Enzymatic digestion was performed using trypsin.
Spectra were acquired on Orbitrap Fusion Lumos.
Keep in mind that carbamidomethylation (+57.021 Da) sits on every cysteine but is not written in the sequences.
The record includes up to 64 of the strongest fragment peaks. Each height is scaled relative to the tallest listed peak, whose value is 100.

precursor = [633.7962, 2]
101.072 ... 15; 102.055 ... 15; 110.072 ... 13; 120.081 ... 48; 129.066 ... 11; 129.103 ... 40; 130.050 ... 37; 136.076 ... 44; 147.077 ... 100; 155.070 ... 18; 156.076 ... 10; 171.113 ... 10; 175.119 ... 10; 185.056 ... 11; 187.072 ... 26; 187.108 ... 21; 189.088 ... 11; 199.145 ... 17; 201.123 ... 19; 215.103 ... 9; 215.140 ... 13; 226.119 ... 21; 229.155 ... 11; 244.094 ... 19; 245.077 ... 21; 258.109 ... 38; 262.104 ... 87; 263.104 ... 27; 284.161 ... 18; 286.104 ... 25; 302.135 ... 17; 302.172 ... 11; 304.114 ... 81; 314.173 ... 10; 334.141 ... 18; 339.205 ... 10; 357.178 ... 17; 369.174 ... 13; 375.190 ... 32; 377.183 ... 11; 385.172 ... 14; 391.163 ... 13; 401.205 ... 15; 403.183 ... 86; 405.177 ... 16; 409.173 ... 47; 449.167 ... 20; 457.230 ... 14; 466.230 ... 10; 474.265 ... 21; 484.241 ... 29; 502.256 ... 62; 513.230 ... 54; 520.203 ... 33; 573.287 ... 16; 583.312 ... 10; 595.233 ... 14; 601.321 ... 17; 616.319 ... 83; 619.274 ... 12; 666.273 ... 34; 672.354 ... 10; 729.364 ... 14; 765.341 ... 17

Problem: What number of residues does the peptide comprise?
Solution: Its length is 12 residues.

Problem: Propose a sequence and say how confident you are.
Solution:
#1 TSDVVVAGEFDQ - 99%

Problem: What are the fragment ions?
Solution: imm Q (101.072), imm E (102.055), imm F (120.081), y1-H2O (129.066), y1-NH3 (130.050), y1 (147.077), int. VA (171.113), int. GE (187.072), int. DV-CO (187.108), b2 (189.088), int. VV (199.145), int. DV (215.103), y2-H2O (244.094), y2-NH3 (245.077), int. AGE (258.109), y2 (262.104), int. FD (263.104), b3-H2O (286.104), int. SDV (302.135), b3 (304.114), int. DVV (314.173), int. GEF (334.141), int. VAGE (357.178), a4 (375.190), b4-H2O (385.172), y3-H2O (391.163), int. SDVV (401.205), b4 (403.183), int. AGEF (405.177), y3 (409.173), int. GEFD (449.167), b5-H2O (484.241), b5 (502.256), y4-H2O (520.203), b6-H2O (583.312), y5 (595.233), b6 (601.321), y6 (666.273), b7 (672.354), y7 (765.341)

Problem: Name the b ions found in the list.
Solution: b2, b3, b4, b5, b6 and b7.